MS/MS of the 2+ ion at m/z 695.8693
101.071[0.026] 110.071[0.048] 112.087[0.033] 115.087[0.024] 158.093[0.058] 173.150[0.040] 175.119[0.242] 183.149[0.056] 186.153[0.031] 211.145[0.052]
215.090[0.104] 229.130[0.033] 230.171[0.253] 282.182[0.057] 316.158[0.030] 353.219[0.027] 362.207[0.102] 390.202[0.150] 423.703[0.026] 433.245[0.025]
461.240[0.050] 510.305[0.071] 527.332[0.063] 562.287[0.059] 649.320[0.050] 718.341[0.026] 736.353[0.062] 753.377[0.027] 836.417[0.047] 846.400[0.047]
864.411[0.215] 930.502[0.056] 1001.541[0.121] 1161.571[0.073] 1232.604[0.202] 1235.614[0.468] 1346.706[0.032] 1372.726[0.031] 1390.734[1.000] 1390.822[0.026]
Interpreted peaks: 1390.734 -> prec, 230.171 -> tag ion, 175.119 -> y1, 864.411 -> b6, 390.202 -> b1, 1001.541 -> y10, 362.207 -> a1, 510.305 -> y5-NH3, 527.332 -> y5, 736.353 -> b5, 562.287 -> b3, 158.093 -> y1-NH3, 282.182 -> int. PLA, 930.502 -> y9, 649.320 -> b4, 461.240 -> b2, 836.417 -> a6, 846.400 -> b6-H2O, 229.130 -> y2-NH3, 112.087 -> R-NH3 immonium, 353.219 -> int. PLAA, 718.341 -> b5-H2O, 101.071 -> Q immonium, 433.245 -> a2
ID: (+229.16)-C(+57.02)ATSSQPLAAR, 0.99
PTMs: a TMT 6/10/11-plex tag on the N-terminus and carbamidomethylation on C1
Chemical formula: C54[13C]4H100N17[15N]O19S
Calculated monoisotopic mass: 1389.7237 Da
Precursor mass error: +0.2 ppm
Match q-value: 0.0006
Organism: Homo sapiens
Precursor neutral mass: 1389.724 Da
Stretches of unproven order: P7-A10

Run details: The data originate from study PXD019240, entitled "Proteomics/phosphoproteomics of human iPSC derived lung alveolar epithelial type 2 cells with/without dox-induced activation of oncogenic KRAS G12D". Organism of origin: Homo sapiens. Experimental condition: strain: iPSC line with NKX2-1 GFP and SFTPC tdTomato reporters; material: iPSC-derived alveolar epithelial type 2 cells; genotype: doxycycline-inducible KRAS G12D in AAVS1; extract: whole proteome; tmt mix: doxycycline vs vehicle. The peptides come from proteins digested with trypsin. The experiment used Q Exactive HF-X as its mass spectrometer. Charge deconvolution was applied to those fragments whose charge was readable.